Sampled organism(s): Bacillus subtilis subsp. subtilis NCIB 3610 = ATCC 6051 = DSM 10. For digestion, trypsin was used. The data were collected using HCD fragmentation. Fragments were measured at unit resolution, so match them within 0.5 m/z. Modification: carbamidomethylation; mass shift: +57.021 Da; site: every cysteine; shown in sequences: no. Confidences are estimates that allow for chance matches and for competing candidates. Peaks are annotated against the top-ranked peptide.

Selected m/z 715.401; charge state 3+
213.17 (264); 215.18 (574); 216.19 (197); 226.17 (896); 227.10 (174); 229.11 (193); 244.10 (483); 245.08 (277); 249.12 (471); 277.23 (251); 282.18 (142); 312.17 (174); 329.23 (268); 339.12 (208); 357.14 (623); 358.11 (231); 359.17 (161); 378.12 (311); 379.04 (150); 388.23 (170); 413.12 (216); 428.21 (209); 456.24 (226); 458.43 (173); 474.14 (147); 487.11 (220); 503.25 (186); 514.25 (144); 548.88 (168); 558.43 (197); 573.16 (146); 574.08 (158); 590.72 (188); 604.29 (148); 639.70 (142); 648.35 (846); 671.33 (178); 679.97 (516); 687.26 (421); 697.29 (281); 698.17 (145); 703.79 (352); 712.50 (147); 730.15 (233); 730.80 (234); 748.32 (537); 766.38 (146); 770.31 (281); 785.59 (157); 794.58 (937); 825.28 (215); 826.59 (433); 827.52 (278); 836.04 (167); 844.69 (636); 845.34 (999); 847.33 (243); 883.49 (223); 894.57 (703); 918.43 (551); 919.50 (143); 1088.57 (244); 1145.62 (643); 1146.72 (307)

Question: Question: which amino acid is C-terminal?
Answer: Arginine (R).

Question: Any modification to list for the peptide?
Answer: No modification to report.

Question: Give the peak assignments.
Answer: 748.32 -> y6, 847.33 -> y7 +V, 918.43 -> y8 +A, 1088.57 -> y10 +GI, 1145.62 -> y11 +G, 573.16 -> y11 2+, 679.97 -> y14 2+ +GGV, 730.80 -> y15 2+ +T, 766.38 -> y16 2+ +A, 794.58 -> y17 2+ +G, 845.34 -> y18 2+ +T, 894.57 -> y19 2+ +V, 244.10 -> b3 +GSV, 357.14 -> b4 +L, 456.24 -> b5 +V, 836.04 -> y18-H2O 2+, 339.12 -> b4-H2O, 428.21 -> a5, 919.50 -> y8 isotope, 1146.72 -> y11 isotope

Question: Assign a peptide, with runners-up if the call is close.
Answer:
#1 GSVLVTGATGGVGGIAVSMLNKR (confident)